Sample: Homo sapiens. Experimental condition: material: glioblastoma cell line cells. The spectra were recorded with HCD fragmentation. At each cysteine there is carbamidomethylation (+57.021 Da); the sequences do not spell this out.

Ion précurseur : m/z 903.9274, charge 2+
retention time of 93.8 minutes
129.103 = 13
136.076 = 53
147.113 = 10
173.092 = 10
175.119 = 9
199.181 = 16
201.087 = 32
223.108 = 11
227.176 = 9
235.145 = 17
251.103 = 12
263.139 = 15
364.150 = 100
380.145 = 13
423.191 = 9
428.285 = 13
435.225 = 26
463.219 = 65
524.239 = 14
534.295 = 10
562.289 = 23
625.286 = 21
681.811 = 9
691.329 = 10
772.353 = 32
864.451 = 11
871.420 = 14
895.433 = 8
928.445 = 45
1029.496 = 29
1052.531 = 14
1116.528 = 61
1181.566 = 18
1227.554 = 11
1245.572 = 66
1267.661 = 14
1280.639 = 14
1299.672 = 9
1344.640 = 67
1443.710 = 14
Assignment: AEYVVESTGVFTTM[+15.9949]EK
How sure: 99%
Alternatives: none
PTMs: oxidation on M14 | Mass error: +0.5 ppm | Share of listed intensity explained: 87% | Bond coverage: 13 of 15 | Source protein: Glyceraldehyde-3-phosphate dehydrogenase (GAPDH, P04406) | Residues: 92-107 | Neutral mass: 1805.840 Da | Residues whose order the peaks leave open: A1-E2, M14-E15
Peak labels: [(147.113, "y1 +K"), (423.191, "y3 +M[+15.9949]E"), (524.239, "y4 +T"), (625.286, "y5 +T"), (772.353, "y6 +F"), (871.420, "y7 +V"), (928.445, "y8 +G"), (1029.496, "y9 +T"), (1116.528, "y10 +S"), (1245.572, "y11 +E"), (1344.640, "y12 +V"), (1443.710, "y13 +V"), (201.087, "b2 +AE"), (364.150, "b3 +Y"), (463.219, "b4 +V"), (562.289, "b5 +V"), (691.329, "b6 +E"), (129.103, "y1-H2O"), (864.451, "y8-CH4SO"), (1052.531, "y10-CH4SO"), (1181.566, "y11-CH4SO"), (1227.554, "y11-H2O"), (1280.639, "y12-CH4SO"), (173.092, "a2"), (435.225, "a4"), (534.295, "a5"), (235.145, "internal-YV-CO"), (263.139, "internal-YV"), (136.076, "immonium Y")]